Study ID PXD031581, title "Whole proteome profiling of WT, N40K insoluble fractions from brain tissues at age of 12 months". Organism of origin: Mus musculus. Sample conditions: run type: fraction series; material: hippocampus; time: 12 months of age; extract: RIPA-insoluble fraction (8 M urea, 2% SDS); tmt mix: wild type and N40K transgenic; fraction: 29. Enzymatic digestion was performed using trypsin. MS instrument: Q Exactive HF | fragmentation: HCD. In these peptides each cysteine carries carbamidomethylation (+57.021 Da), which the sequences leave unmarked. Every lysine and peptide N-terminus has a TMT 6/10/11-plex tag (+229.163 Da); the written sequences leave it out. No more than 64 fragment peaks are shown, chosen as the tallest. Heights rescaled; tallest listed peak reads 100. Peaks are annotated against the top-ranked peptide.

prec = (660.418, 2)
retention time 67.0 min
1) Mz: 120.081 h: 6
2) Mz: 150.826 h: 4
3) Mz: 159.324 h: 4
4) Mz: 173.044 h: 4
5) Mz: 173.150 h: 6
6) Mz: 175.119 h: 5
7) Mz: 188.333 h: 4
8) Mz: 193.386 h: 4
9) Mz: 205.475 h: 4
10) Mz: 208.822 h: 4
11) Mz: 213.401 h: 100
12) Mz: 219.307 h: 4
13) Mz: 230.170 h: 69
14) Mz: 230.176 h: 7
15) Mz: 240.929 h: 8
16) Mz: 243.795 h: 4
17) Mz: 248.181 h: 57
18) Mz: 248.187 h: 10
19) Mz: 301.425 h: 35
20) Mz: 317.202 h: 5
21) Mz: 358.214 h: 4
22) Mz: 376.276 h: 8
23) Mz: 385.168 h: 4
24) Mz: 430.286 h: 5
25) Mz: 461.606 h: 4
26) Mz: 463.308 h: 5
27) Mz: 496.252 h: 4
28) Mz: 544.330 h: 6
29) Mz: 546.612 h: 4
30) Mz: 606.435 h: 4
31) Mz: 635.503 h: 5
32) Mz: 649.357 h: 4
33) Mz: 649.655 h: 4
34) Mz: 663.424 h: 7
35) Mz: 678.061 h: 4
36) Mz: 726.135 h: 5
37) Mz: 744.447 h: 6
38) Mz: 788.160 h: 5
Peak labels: 376.276 is y1 +K, 463.308 is y2 +S, 663.424 is y4 +SL, 317.202 is b1 +S, 430.286 is b2 +L, 544.330 is b3 +N, 744.447 is b5 +LS, 230.170 is whole tag
Top hit: SLNLSLSK (90%)
Molecular formula: C53[13C]8H108N12[15N]2O17
Matched intensity: 26%
Cleavages seen: 7 of 7
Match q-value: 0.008
Source protein: Centriolin (Cntrl, A2AL36)
Position in protein: 102-109
Observed mass: 1318.821 Da
Stretches of unproven order: none